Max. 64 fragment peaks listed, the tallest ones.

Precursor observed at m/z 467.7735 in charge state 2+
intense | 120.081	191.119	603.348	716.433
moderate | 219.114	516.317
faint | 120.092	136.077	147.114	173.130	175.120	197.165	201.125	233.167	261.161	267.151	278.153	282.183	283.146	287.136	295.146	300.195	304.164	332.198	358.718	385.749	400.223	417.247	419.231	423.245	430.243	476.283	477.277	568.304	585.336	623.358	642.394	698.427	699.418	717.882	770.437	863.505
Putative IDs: {"AFLSVLER": "99%"}
Chemical formula: C43H71N11O12
Calculated monoisotopic mass: 933.5284 Da
Bond coverage: 7 of 7
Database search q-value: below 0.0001
Order taken from the database: none
Marked peaks: 120.08 = imm F, 173.13 = internal LS-CO, 175.12 = y(1), 191.12 = a(2), 201.13 = internal LS, 219.11 = b(2), 233.17 = internal FL-CO, 261.16 = internal FL, 282.18 = internal LSV-H2O, 287.14 = y(2)-NH3, 300.20 = internal LSV, 304.16 = y(2), 332.20 = b(3), 358.72 = y(6)^2, 400.22 = y(3)-NH3, 417.25 = y(3), 419.23 = b(4), 423.25 = y(7)-H2O^2, 516.32 = y(4), 585.34 = y(5)-H2O, 603.35 = y(5), 698.43 = y(6)-H2O, 716.43 = y(6), 863.51 = y(7)

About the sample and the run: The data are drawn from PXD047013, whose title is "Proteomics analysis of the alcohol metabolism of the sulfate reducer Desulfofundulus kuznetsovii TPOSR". The sample analysed here came from Desulfofundulus sp. TPOSR. Conditions of this sample: strain: TPOSR (DSM 110707); genome: GCF_011393055.1; material: cells; treatment: lactate (20 mM) as electron donor; time: mid-exponential phase. The proteins had been digested by trypsin. Tandem mass spectra were obtained on Orbitrap Exploris 480 by means of HCD fragmentation.